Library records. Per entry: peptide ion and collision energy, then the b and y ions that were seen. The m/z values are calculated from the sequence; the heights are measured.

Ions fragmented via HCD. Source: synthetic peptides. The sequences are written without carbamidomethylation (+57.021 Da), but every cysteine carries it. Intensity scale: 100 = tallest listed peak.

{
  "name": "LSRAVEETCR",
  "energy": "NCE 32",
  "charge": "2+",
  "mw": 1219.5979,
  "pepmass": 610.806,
  "mass": [864.388, 436.197, 785.415, 694.282, 175.119, 656.373, 793.351, 565.240, 357.224, 886.463, 1046.494, 527.330, 510.748, 554.264, 201.123],
  "I": [100, 80, 73, 66, 61, 56, 51, 41, 38, 35, 26, 20, 15, 15, 14],
  "label": ["y7", "y3", "b7", "y5", "y1", "b6", "y6", "y4", "b3", "b8", "b9", "b5", "y8++", "y9++", "b2"]
}

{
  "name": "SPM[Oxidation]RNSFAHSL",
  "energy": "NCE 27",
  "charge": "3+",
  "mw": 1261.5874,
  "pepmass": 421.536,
  "mass": [539.759, 588.285, 110.071, 219.134, 522.738, 427.230, 185.092, 356.193, 574.298, 907.409, 132.102, 466.241, 301.639, 345.155, 566.254, 661.330, 602.271, 244.618, 689.304, 331.169, 388.190, 454.208, 488.229, 775.373],
  "I": [100, 95, 62, 59, 49, 38, 30, 30, 30, 27, 24, 22, 19, 16, 14, 14, 11, 8, 8, 5, 5, 5, 5, 3],
  "label": ["y9++", "y10++", "imm H", "y2", "b9++", "y4", "b2", "y3", "y5", "b8", "y1", "y8++", "b5++", "b6++", "b10++", "y6", "b5", "b4++", "b6", "y6++", "y7++", "b8++", "b4", "y7"]
}

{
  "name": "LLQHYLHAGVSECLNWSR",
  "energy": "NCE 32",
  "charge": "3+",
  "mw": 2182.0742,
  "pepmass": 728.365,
  "mass": [1051.463, 1207.552, 835.388, 1278.590, 517.283, 562.273, 453.253, 675.357, 964.431, 914.931, 768.440, 655.356, 1415.648, 227.175, 708.328, 448.230, 1150.531, 488.772, 262.151, 566.817, 175.119, 846.402, 905.499, 1528.733, 492.293, 355.234, 978.960, 1033.558, 418.198, 610.333, 754.869, 764.870, 1035.502, 674.854, 1132.626, 1691.796, 868.433],
  "I": [100, 64, 51, 45, 44, 42, 38, 33, 33, 28, 27, 20, 19, 18, 18, 16, 16, 14, 13, 13, 12, 12, 10, 10, 9, 8, 7, 7, 5, 5, 5, 5, 5, 4, 3, 3, 2],
  "label": ["y8", "y10", "y6", "y11", "b9++", "y4", "b7++", "y5", "y7", "y15++", "b6", "b5", "y12", "b2", "y12++", "y3", "y9", "b8++", "y2", "b10++", "y1", "y14++", "b7", "y13", "b4", "b3", "y16++", "b9", "y6++", "b11++", "b13++", "y13++", "y17++", "b12++", "b10", "y14", "b15++"]
}

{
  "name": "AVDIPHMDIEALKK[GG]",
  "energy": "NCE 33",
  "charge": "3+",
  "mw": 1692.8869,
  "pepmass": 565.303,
  "mass": [648.342, 261.156, 762.398, 171.113, 599.816, 389.251, 286.140, 1061.566, 930.525, 573.372, 702.414, 815.499, 502.335, 704.884, 1198.625, 1295.678, 811.932, 399.224, 717.376, 879.403, 131.081],
  "I": [100, 34, 33, 26, 26, 25, 22, 21, 16, 12, 12, 8, 7, 7, 6, 6, 5, 2, 2, 2, 1],
  "label": ["y10++", "y1", "y12++", "b2", "y9++", "y2", "b3", "y8", "y7", "y4", "y5", "y6", "y3", "y11++", "y9", "y10", "y13++", "b4", "b13++", "b8", "y1++"]
}

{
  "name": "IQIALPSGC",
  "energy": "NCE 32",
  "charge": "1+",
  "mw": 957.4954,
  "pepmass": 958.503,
  "mass": [420.155, 426.271, 242.150, 355.234, 533.239, 236.070, 323.102, 179.048, 539.355],
  "I": [100, 41, 39, 27, 15, 12, 10, 5, 3],
  "label": ["y4", "b4", "b2", "b3", "y5", "y2", "y3", "y1", "b5"]
}

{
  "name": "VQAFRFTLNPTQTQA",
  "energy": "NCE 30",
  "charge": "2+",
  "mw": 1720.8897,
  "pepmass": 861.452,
  "mass": [1077.584, 645.320, 963.541, 1403.743, 1275.684, 319.161, 228.134, 218.114, 850.457, 1276.664, 602.341, 1504.791, 299.171, 759.363, 447.220, 539.296, 638.346, 749.409, 752.899, 1494.770, 548.267, 638.836, 1174.637, 1423.733, 587.822, 702.375],
  "I": [100, 25, 24, 19, 17, 16, 12, 10, 10, 9, 6, 6, 5, 5, 4, 4, 3, 3, 3, 3, 2, 2, 2, 2, 1, 1],
  "label": ["b9", "y6", "b8", "b12", "b11", "y3", "b2", "y2", "b7", "y11", "b5", "b13", "b3", "y7", "y4", "b9++", "b11++", "b6", "b13++", "y13", "y5", "y11++", "b10", "y12", "b10++", "b12++"]
}

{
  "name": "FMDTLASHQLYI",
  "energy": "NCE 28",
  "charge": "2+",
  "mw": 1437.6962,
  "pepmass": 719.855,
  "mass": [1144.546, 295.165, 1160.595, 1031.462, 279.116, 394.143, 831.436, 516.234, 1307.609, 495.191, 760.399, 944.520, 1045.568, 132.102, 572.776, 673.367, 903.403, 1291.635, 608.275, 536.308, 654.308, 679.312],
  "I": [100, 75, 49, 48, 32, 28, 27, 26, 15, 14, 14, 14, 14, 13, 13, 12, 10, 6, 5, 3, 3, 3],
  "label": ["b10", "y2", "y10", "b9", "b2", "b3", "y7", "b9++", "b11", "b4", "y6", "y8", "y9", "y1", "b10++", "y5", "b8", "y11", "b5", "y4", "b11++", "b6"]
}

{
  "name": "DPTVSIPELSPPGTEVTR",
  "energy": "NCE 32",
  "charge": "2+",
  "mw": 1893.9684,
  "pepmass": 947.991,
  "mass": [1282.664, 856.452, 314.135, 1482.780, 500.235, 943.484, 1056.568, 413.203, 839.415, 613.319, 1395.748, 213.087, 759.400, 1185.611, 175.119, 375.235, 641.836, 1581.848],
  "I": [100, 22, 13, 13, 12, 12, 8, 6, 5, 4, 4, 3, 3, 3, 2, 2, 2, 1],
  "label": ["y12", "y8", "b3", "y14", "b5", "y9", "y10", "b4", "b8", "b6", "y13", "b2", "y7", "y11", "y1", "y3", "y12++", "y15"]
}

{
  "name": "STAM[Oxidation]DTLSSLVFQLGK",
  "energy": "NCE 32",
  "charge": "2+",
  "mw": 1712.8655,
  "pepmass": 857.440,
  "mass": [978.562, 592.345, 204.134, 1091.646, 317.218, 891.530, 1307.721, 691.414, 445.277, 1192.694, 260.124, 407.159, 804.498, 522.186, 623.234, 147.113, 189.087, 736.318, 1454.756, 823.350, 1122.535, 1525.793, 727.882, 763.400, 1023.466],
  "I": [100, 73, 47, 45, 42, 35, 35, 31, 30, 26, 18, 17, 14, 12, 11, 10, 9, 7, 6, 4, 3, 3, 2, 2, 2],
  "label": ["y9", "y5", "y2", "y10", "y3", "y8", "y12", "y6", "y4", "y11", "b3", "b4", "y7", "b5", "b6", "y1", "b2", "b7", "y13", "b8", "b11", "y14", "y13++", "y14++", "b10"]
}